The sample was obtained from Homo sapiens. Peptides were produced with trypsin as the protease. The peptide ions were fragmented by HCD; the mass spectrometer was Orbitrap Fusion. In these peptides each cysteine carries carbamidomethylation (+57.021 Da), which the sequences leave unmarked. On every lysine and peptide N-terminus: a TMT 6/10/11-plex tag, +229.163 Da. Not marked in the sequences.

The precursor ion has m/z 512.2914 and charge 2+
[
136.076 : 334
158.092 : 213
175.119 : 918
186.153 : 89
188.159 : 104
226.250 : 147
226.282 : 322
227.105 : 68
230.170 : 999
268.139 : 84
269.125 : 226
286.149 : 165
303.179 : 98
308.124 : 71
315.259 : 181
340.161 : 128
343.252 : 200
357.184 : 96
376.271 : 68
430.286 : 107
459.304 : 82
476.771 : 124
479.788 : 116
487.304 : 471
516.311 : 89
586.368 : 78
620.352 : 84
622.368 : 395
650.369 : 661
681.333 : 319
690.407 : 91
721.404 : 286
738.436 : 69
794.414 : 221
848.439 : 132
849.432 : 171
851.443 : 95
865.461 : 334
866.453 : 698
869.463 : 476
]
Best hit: LSGYAQR
Assignment confidence: 98%
Modifications: only the fixed ones; Molecular formula: C42[13C]4H75N12[15N]O13; Intensity explained: 54%; Bond coverage: 6 of 6; From protein: [F-actin]-monooxygenase MICAL3 (MICAL3, Q7RTP6); Taxon: Homo sapiens; Observed mass: 1022.568 Da
Peak identities: imm. Y (136.076); y1-NH3 (158.092); y1 (175.119); cleaved tag (230.170); y2-NH3 (286.149); y2 (303.179); int SGY (308.124); a1 (315.259); b1 (343.252); y3-NH3 (357.184); b2 (430.286); a3 (459.304); b3 (487.304); b4 (650.369); y6 (681.333); b5 (721.404)